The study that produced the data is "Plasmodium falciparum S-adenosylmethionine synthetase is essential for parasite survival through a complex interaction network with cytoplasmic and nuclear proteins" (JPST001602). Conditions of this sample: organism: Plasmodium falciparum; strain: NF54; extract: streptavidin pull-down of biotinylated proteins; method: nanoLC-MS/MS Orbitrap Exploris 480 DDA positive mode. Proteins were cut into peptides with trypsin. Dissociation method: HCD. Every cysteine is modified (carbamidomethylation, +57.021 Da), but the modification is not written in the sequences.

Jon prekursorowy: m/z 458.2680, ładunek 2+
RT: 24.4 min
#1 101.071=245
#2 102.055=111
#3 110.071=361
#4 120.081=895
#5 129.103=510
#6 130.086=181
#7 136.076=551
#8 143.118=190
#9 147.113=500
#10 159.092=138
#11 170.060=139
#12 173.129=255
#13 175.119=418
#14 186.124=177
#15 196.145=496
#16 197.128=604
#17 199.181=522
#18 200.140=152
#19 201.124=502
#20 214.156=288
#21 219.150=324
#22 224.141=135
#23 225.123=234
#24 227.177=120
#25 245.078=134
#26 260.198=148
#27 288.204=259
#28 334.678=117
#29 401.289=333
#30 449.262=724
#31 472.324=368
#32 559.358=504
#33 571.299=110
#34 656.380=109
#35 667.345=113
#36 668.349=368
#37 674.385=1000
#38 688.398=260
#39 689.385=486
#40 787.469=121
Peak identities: 175.119 -> y1 +R, 288.204 -> y2 +I, 401.289 -> y3 +L, 472.324 -> y4 +A, 559.358 -> y5 +S, 674.385 -> y6 +D, 787.469 -> y7 +L, 656.380 -> y6-H2O, 224.141 -> b2-H2O, 225.123 -> b2-NH3, 101.071 -> a1, 214.156 -> a2, 449.262 -> prec-H2O++
Possible sequences:
- QLDSALIR: secure, 99%
Modifications: none
Error: +3.2 ppm
Matched intensity: 36%
Neutral mass: 914.521 Da
Residues the ladder does not order: none